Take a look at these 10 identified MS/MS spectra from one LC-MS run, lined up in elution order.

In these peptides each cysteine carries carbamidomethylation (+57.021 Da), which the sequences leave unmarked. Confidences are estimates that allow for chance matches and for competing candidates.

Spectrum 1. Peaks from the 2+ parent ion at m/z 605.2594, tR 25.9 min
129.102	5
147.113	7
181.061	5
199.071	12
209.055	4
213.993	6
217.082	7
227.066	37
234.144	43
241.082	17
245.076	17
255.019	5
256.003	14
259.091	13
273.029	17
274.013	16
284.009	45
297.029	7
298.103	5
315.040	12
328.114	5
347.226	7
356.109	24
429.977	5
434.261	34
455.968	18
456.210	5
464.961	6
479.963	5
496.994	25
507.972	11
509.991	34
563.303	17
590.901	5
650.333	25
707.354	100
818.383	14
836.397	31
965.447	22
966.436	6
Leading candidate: EDEEGSESISK
Match probability: 99%
Also possible: -
Molecular formula: C47H76N12O25 | Matched intensity: 61%
Labelled peaks: 707.354 (y(7)+) | 234.144 (y(2)+) | 227.066 (b(2)-H2O+) | 434.261 (y(4)+) | 836.397 (y(8)+) | 650.333 (y(6)+) | 356.109 (b(3)-H2O+) | 965.447 (y(9)+) | 241.082 (int(EE-H2O)) | 563.303 (y(5)+) | 245.076 (b(2)+) | 818.383 (y(8)-H2O+) | 259.091 (int(EE)) | 217.082 (a(2)+) | 347.226 (y(3)+) | 147.113 (y(1)+) | 129.102 (y(1)-H2O+)

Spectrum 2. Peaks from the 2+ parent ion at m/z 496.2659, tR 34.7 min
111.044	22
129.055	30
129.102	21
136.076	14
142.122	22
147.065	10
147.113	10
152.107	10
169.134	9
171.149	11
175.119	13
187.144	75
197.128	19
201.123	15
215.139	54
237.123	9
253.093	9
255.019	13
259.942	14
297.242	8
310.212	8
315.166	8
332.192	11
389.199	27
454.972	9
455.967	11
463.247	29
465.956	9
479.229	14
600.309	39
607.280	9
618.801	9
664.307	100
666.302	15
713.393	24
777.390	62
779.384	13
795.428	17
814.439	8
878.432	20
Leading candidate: LTIGQM[+15.9949]QGK
Match probability: 99%
Also possible: -
Molecular formula: C41H74N12O14S | Matched intensity: 61%
Labelled peaks: 664.307 (y(6)+) | 187.144 (a(2)+) | 777.390 (y(7)+) | 215.139 (b(2)+) | 600.309 (y(6)-CH4SO+) | 389.199 (y(7)++) | 713.393 (y(7)-CH4SO+) | 129.102 (y(1)-H2O+) | 878.432 (y(8)+) | 197.128 (b(2)-H2O+) | 479.229 (y(4)+) | 332.192 (y(3)+) | 147.113 (y(1)+) | 607.280 (y(5)+) | 814.439 (y(8)-CH4SO+) | 310.212 (b(3)-H2O+) | 315.166 (y(3)-NH3+)

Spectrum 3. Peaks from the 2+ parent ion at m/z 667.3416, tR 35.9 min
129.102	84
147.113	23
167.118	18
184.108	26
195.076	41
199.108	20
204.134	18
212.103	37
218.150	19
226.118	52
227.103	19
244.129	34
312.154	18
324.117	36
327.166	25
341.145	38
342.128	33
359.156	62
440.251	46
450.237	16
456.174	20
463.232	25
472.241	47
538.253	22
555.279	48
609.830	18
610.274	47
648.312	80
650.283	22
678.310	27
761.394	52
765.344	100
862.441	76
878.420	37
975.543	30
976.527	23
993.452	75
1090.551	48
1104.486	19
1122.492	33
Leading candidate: DKDLTIGQMQGK
Match probability: 99%
Also possible: -
Molecular formula: C55H96N16O20S | Matched intensity: 50%
Labelled peaks: 129.102 (y(1)-H2O+) | 648.312 (y(6)+) | 862.441 (y(8)+) | 359.156 (b(3)+) | 226.118 (b(2)-H2O+) | 761.394 (y(7)+) | 1090.551 (y(10)+) | 555.279 (b(5)-H2O+) | 472.241 (b(4)+) | 341.145 (b(3)-H2O+) | 244.129 (b(2)+) | 342.128 (b(3)-NH3+) | 463.232 (y(4)+) | 147.113 (y(1)+) | 227.103 (b(2)-NH3+) | 204.134 (y(2)+) | 609.830 (y(11)++)

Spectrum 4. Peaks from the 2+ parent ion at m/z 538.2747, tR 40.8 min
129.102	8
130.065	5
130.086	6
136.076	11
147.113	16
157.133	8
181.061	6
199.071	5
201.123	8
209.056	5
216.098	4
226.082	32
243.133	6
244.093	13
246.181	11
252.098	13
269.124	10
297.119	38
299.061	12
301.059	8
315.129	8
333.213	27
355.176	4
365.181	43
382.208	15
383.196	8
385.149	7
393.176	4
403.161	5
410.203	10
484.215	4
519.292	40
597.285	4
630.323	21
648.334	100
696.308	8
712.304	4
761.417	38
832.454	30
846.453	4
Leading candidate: ENAIEWSVK
Match probability: 99%
Also possible: -
Molecular formula: C48H74N12O16 | Matched intensity: 69%
Labelled peaks: 648.334 (y(5)+) | 519.292 (y(4)+) | 297.119 (b(3)-H2O+) | 761.417 (y(6)+) | 226.082 (b(2)-H2O+) | 832.454 (y(7)+) | 333.213 (y(3)+) | 630.323 (y(5)-H2O+) | 147.113 (y(1)+) | 244.093 (b(2)+) | 246.181 (y(2)+) | 410.203 (b(4)-H2O+) | 315.129 (b(3)+) | 129.102 (y(1)-H2O+) | 385.149 (int(EWS-H2O)) | 130.086 (y(1)-NH3+) | 243.133 (int(IE)) | 403.161 (int(EWS)) | 216.098 (a(2)+)

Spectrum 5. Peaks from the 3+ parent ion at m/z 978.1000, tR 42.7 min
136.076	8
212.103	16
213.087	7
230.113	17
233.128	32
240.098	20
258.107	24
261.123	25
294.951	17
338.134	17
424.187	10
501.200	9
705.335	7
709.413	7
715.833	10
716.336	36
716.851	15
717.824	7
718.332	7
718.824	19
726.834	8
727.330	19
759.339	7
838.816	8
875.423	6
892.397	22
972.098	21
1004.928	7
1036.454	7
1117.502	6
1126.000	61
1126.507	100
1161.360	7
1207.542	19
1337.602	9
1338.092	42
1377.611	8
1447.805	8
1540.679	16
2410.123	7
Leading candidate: QEPYYPQQYGHYGYNQRPPYGYY picked at isotope +1
Match probability: 90%
Also possible: -
Molecular formula: C139H175N33O39 | Matched intensity: 65%
Labelled peaks: 1126.507 (b(18)-H2O++) | 1126.000 (y(18)++) | 1338.092 (y(21)++ 13C) | 233.128 (int(PY-CO)) | 261.123 (int(PY)) | 258.107 (b(2)+) | 972.098 (precursor-NH3+++) | 240.098 (b(2)-H2O+) | 1207.542 (y(19)++) | 338.134 (b(3)-NH3+) | 230.113 (a(2)+) | 1540.679 (y(12)+) | 424.187 (int(PYY)) | 1337.602 (y(21)++) | 501.200 (b(4)-NH3+) | 136.076 (imm(Y)) | 1377.611 (y(11)+) | 759.339 (y(6)+) | 1004.928 (y(16)-NH3++) | 1117.502 (y(18)-NH3++)

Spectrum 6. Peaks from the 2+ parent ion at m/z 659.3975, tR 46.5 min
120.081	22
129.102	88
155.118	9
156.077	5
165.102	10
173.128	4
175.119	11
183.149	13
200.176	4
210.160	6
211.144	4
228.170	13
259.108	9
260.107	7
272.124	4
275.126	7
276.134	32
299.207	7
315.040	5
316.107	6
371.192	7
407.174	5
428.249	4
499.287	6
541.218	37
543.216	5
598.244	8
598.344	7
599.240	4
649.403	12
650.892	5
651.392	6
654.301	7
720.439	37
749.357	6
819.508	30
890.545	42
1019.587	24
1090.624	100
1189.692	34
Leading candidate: KVAEAVATFLIR
Match probability: 99%
Also possible: -
Molecular formula: C61H104N16O16 | Matched intensity: 56%
Labelled peaks: 1090.624 (y(10)+) | 890.545 (y(8)+) | 720.439 (y(6)+) | 1189.692 (y(11)+) | 819.508 (y(7)+) | 1019.587 (y(9)+) | 120.081 (imm(F)) | 228.170 (b(2)+) | 649.403 (y(5)+) | 175.119 (y(1)+) | 299.207 (b(3)+) | 371.192 (int(VAEA)) | 210.160 (b(2)-H2O+) | 499.287 (b(5)+) | 428.249 (b(4)+) | 200.176 (a(2)+) | 272.124 (int(AEA)) | 211.144 (b(2)-NH3+)

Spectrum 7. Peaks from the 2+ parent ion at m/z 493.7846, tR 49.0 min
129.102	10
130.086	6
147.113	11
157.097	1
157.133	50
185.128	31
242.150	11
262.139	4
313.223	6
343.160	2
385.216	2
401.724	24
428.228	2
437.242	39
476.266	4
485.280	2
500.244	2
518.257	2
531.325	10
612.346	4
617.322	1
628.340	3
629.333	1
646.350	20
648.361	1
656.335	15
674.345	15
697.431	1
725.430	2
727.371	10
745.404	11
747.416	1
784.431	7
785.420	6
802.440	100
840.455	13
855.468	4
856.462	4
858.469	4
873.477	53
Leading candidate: LAGVDRLDK
Match probability: 99%
Also possible: -
Molecular formula: C42H75N13O14 | Matched intensity: 84%
Labelled peaks: 802.440 (y(7)+) | 873.477 (y(8)+) | 157.133 (a(2)+) | 437.242 (y(8)++) | 185.128 (b(2)+) | 401.724 (y(7)++) | 646.350 (y(5)+) | 840.455 (b(8)+) | 242.150 (b(3)+) | 147.113 (y(1)+) | 531.325 (y(4)+) | 129.102 (y(1)-H2O+) | 784.431 (y(7)-H2O+) | 785.420 (y(7)-NH3+) | 130.086 (y(1)-NH3+) | 262.139 (y(2)+) | 612.346 (b(6)+) | 855.468 (y(8)-H2O+) | 628.340 (y(5)-H2O+) | 428.228 (int(GVDR)) | 500.244 (int(DRLD)) | 385.216 (int(DRL)) | 343.160 (int(AGVD)) | 725.430 (b(7)+) | 157.097 (int(GV)) | 697.431 (a(7)+)

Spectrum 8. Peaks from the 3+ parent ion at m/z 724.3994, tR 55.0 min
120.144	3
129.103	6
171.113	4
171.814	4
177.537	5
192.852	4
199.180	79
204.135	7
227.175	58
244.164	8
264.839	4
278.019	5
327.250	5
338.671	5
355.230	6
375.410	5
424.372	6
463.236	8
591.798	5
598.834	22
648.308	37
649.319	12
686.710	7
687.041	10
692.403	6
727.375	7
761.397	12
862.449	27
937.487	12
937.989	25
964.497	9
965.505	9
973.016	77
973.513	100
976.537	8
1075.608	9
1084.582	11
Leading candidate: LLAGVDRLDKDLTIGQMQGK
Match probability: 90%
Also possible: -
Molecular formula: C93H163N27O30S | Matched intensity: 78%
Labelled peaks: 973.513 (y(18)++ 13C) | 199.180 (a(2)+) | 973.016 (y(18)++) | 227.175 (b(2)+) | 648.308 (y(6)+) | 862.449 (y(8)+) | 937.989 (y(17)++ 13C) | 598.834 (b(11)++) | 761.397 (y(7)+) | 937.487 (y(17)++) | 964.497 (y(18)-NH3++) | 463.236 (y(4)+) | 204.135 (y(2)+) | 129.103 (y(1)-H2O+) | 355.230 (b(4)+) | 171.113 (int(IG))

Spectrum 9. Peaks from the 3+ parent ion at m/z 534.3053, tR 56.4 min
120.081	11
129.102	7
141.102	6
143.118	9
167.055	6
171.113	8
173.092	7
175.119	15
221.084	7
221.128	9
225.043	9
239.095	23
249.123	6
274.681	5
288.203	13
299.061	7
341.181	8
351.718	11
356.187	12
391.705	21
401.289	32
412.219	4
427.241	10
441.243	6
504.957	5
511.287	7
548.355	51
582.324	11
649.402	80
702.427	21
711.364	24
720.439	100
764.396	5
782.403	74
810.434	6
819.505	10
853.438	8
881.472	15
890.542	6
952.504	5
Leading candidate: APDKVAEAVATFLIR
Match probability: 99%
Also possible: -
Molecular formula: C73H121N19O21 | Matched intensity: 87%
Labelled peaks: 720.439 (y(6)+) | 649.402 (y(5)+) | 782.403 (b(8)+) | 548.355 (y(4)+) | 401.289 (y(3)+) | 711.364 (b(7)+) | 391.705 (b(8)++) | 702.427 (y(6)-H2O+) | 175.119 (y(1)+) | 881.472 (b(9)+) | 288.203 (y(2)+) | 356.187 (b(7)++) | 120.081 (imm(F)) | 351.718 (y(6)-H2O++) | 582.324 (b(6)+) | 819.505 (y(7)+) | 143.118 (int(VA-CO)) | 221.128 (int(TF-CO)) | 341.181 (int(PDK)) | 171.113 (int(VA)) | 173.092 (int(AT)) | 511.287 (b(5)+) | 441.243 (b(9)++) | 890.542 (y(8)+) | 141.102 (a(2)+) | 249.123 (int(TF)) | 952.504 (b(10)+) | 764.396 (b(8)-H2O+) | 274.681 (y(4)++) | 412.219 (b(4)+)

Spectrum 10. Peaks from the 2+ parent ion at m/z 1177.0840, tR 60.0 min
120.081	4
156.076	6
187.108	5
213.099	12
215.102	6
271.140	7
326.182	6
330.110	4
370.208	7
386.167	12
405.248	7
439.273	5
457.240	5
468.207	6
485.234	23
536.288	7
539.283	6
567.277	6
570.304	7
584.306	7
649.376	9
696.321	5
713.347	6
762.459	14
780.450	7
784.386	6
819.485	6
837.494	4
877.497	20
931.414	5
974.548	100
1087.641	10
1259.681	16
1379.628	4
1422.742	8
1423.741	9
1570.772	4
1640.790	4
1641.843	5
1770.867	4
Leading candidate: DVGNVVEAM[+15.9949]YGDLPPPIMLIGH
Match probability: 99%
Also possible: -
Molecular formula: C105H165N25O32S2 | Matched intensity: 86%
Labelled peaks: 974.548 (y(9)+) | 485.234 (b(5)+) | 877.497 (y(8)+) | 1259.681 (y(12)+) | 386.167 (b(4)+) | 213.099 (y(2)+) | 1087.641 (y(10)+) | 649.376 (int(PPPIML)) | 1423.741 (y(13)+ 13C) | 1422.742 (y(13)+) | 405.248 (int(LPPP)) | 536.288 (int(PPPIM)) | 780.450 (y(7)+) | 370.208 (int(VGNV)) | 271.140 (int(VGN)) | 570.304 (y(5)+) | 584.306 (b(6)+) | 156.076 (y(1)+) | 468.207 (b(5)-NH3+) | 713.347 (b(7)+) | 567.277 (b(6)-NH3+) | 784.386 (b(8)+) | 326.182 (y(3)+) | 215.102 (b(2)+) | 696.321 (b(7)-NH3+) | 931.414 (b(9)+) | 457.240 (a(5)+) | 439.273 (y(4)+) | 187.108 (a(2)+) | 1379.628 (b(13)+)

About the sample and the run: This one is from Homo sapiens. The technique used to fragment the peptides was HCD.